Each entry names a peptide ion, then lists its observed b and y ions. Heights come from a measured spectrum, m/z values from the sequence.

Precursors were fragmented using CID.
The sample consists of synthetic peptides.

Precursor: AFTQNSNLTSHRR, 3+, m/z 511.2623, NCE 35
'166.114': 12 "y2++"
'175.119': 204 "y1"
'219.113': 108 "b2"
'278.159': 5 "y4++"
'320.160': 52 "b3"
'331.220': 10 "y2"
'385.225': 17 "y6++"
'442.246': 36 "y7++"
'448.219': 79 "b4"
'468.279': 89 "y3"
'485.762': 150 "y8++"
'542.784': 100 "y9++"
'555.311': 12 "y4"
'562.262': 28 "b5"
'601.283': 31 "b11++"
'606.813': 87 "y10++"
'649.294': 473 "b6"
'656.359': 42 "y5"
'657.337': 598 "y11++"
'679.334': 999 "b12++"
'763.337': 18 "b7"
'876.421': 29 "b8"
'970.518': 1 "y8"
'1064.501': 2 "b10"

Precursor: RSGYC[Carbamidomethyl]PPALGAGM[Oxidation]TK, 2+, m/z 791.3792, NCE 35
'244.140': 64 "b2"
'248.160': 60 "y2"
'301.162': 92 "b3"
'347.184': 12 "y7++"
'382.702': 16 "y8++"
'395.196': 40 "y3"
'409.684': 8 "b7++"
'431.229': 24 "y9++"
'445.203': 30 "b8++"
'452.217': 173 "y4"
'464.225': 129 "b4"
'479.755': 11 "y10++"
'501.745': 45 "b9++"
'523.254': 73 "y5"
'530.256': 113 "b10++"
'559.770': 61 "y11++"
'565.774': 151 "b11++"
'580.276': 416 "y6"
'594.285': 152 "b12++"
'624.256': 999 "b5"
'641.302': 37 "y12++"
'667.803': 77 "b13++"
'693.360': 310 "y7"
'713.329': 71 "y14++"
'718.326': 120 "b14++"
'721.309': 189 "b6"
'764.397': 167 "y8"
'818.361': 37 "b7"
'861.450': 193 "y9"
'889.398': 429 "b8"
'958.503': 623 "y10"
'1002.483': 926 "b9"
'1059.504': 171 "b10"
'1118.533': 269 "y11"
'1130.541': 447 "b11"
'1187.563': 186 "b12"
'1334.598': 137 "b13"
'1338.618': 27 "y13"
'1425.650': 53 "y14"
'1435.646': 114 "b14"

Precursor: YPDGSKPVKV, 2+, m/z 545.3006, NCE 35
'246.181': 74 "y2"
'261.123': 65 "b2"
'285.702': 1 "y5++"
'329.218': 1 "y6++"
'345.250': 7 "y3"
'357.729': 51 "y7++"
'373.179': 2 "b7++"
'376.150': 114 "b3"
'415.243': 168 "y8++"
'422.714': 8 "b8++"
'433.172': 21 "b4"
'442.302': 91 "y4"
'463.769': 743 "y9++"
'486.761': 999 "b9++"
'520.204': 36 "b5"
'570.397': 20 "y5"
'648.299': 85 "b6"
'657.429': 23 "y6"
'714.451': 161 "y7"
'745.352': 6 "b7"
'829.478': 227 "y8"
'844.420': 194 "b8"
'926.531': 42 "y9"
'972.515': 8 "b9"

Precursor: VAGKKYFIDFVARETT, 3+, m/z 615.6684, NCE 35
'221.113': 7 "y2"
'228.134': 10 "b3"
'242.666': 1 "b5++"
'289.151': 1 "y5++"
'324.197': 3 "b6++"
'338.685': 26 "y6++"
'350.156': 6 "y3"
'356.229': 13 "b4"
'397.732': 11 "b7++"
'412.219': 34 "y7++"
'454.274': 118 "b8++"
'469.733': 8 "y8++"
'484.324': 24 "b5"
'506.257': 141 "y4"
'511.787': 638 "b9++"
'526.275': 6 "y9++"
'577.294': 999 "y5"
'585.321': 326 "b10++"
'599.809': 13 "y10++"
'634.856': 197 "b11++"
'647.388': 39 "b6"
'670.374': 57 "b12++"
'676.362': 470 "y6"
'681.340': 4 "y11++"
'745.388': 51 "y12++"
'748.425': 102 "b13++"
'794.456': 72 "b7"
'809.435': 71 "y13++"
'812.946': 227 "b14++"
'823.431': 491 "y7"
'837.946': 448 "y14++"
'863.470': 443 "b15++"
'873.465': 129 "y15++"
'907.540': 129 "b8"
'938.458': 390 "y8"
'1022.567': 66 "b9"
'1051.542': 21 "y9"
'1169.635': 39 "b10"
'1198.610': 3 "y10"
'1339.741': 1 "b12"
'1361.674': 5 "y11"
'1489.769': 1 "y12"